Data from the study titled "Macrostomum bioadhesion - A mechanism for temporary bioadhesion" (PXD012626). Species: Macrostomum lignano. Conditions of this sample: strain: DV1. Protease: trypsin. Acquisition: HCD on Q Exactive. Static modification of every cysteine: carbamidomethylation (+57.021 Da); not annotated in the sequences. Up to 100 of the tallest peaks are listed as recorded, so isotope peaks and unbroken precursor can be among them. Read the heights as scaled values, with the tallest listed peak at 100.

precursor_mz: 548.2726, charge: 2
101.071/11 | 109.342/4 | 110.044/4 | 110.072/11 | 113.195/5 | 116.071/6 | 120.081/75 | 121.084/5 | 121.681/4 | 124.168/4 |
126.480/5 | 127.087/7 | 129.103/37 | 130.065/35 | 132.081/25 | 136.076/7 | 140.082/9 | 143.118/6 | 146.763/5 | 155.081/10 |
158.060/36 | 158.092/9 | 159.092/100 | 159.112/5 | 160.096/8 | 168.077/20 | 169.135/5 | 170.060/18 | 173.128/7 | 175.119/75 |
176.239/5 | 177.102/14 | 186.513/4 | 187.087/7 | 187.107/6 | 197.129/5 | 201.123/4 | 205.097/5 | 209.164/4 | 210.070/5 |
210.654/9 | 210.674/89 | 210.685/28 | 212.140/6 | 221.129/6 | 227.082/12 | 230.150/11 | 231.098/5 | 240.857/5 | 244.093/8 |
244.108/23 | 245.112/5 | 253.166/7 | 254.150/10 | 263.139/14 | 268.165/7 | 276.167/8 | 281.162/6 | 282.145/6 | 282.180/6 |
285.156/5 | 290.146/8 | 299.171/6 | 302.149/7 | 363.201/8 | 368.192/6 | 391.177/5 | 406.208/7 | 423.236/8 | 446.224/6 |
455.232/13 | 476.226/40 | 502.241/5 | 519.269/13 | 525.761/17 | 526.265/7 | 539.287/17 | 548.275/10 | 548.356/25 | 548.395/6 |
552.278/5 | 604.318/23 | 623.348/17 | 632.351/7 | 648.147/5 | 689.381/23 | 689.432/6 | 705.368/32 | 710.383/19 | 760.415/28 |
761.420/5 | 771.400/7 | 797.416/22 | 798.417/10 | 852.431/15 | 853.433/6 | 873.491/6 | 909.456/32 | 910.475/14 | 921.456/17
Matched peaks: 120.081 = immonium F, 121.084 = immonium F 13C, 158.092 = y1-NH3, 159.092 = immonium W, 160.096 = immonium W 13C, 175.119 = y1, 244.108 = b2, 245.112 = b2 13C, 290.146 = y2, 302.149 = b5-NH3²⁺, 391.177 = b3, 446.224 = y7-H2O²⁺, 455.232 = y7²⁺, 476.226 = y3, 548.275 = p²⁺, 604.318 = y4, 705.368 = y5, 852.431 = y6, 853.433 = y6 13C, 909.456 = y7
ID: WGFTKWDR
Probability: 99%
PTMs: none; Calculated monoisotopic mass: 1094.5298 Da; Precursor mass error: +0.8 ppm; Matched intensity: 35%; Cleavages seen: 7 of 7; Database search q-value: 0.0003; Neutral mass: 1094.531 Da